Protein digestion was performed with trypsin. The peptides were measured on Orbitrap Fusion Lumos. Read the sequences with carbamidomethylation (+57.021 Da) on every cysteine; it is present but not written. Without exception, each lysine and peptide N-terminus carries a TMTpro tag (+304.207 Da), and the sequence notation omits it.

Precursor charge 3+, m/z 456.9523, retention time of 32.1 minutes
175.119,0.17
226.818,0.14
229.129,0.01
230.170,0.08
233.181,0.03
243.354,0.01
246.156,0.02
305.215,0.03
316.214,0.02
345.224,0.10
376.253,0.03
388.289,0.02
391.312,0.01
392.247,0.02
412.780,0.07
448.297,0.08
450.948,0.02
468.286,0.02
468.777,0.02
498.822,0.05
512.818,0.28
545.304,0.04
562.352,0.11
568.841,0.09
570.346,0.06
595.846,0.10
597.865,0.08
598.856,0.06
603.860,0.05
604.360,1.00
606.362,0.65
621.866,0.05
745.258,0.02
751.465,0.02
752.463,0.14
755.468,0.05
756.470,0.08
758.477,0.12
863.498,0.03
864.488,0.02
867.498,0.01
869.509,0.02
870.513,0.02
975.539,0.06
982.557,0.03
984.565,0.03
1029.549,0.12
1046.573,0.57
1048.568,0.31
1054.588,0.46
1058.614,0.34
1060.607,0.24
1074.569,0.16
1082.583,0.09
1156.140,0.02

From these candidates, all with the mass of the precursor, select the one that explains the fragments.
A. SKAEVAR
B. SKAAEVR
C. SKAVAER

The answer is SKAEVAR, option A.

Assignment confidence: very strong, 99%
Peak assignments:
* 175.119 = y1
* 246.156 = y2
* 345.224 = y3
* 545.304 = y5
* 392.247 = b1
* 412.780 = b2(2+)
* 448.297 = b3(2+)
* 512.818 = b4(2+)
* 562.352 = b5(2+)
* 597.865 = b6(2+)
* 229.129 = y2-NH3
* 450.948 = p-H2O(3+)
* 305.215 = cleaved tag